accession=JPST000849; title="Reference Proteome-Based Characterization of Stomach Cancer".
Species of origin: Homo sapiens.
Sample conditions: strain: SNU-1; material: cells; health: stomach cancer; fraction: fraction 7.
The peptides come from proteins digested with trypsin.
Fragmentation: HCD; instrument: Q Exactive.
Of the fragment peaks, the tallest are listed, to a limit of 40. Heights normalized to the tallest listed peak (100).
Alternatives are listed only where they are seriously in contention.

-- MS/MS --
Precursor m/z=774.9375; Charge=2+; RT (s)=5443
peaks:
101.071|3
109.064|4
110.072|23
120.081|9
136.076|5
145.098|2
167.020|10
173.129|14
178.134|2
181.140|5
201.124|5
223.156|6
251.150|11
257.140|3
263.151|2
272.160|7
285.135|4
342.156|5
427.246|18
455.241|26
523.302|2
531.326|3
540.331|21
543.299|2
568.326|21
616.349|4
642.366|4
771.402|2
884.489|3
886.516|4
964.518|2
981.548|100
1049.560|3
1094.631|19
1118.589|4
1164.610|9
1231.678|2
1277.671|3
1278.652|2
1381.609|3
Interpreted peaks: y1 (181.140), y4 (543.299), y5 (642.366), y7 (884.489), y8 (981.548), y9 (1094.631), y10^2+ (616.349), b4 (455.241), b5 (568.326), y8-17 (964.518), a4 (427.246), a5 (540.331), int HL-28 (223.156), int HL (251.150), int FH-28 (257.140), int FH (285.135), int GFH (342.156), immonium Q (101.071), immonium H (110.072), immonium F (120.081), immonium Y (136.076)
Top hit: LGFHLPLEVAYQR[+6.0201]
Confidence: confident, 99%
Mods: a heavy SILAC label on R13 | Molecular formula: C67[13C]6H111N19O18 | Matched intensity: 77% | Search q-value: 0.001 | Precursor neutral mass: 1547.860 Da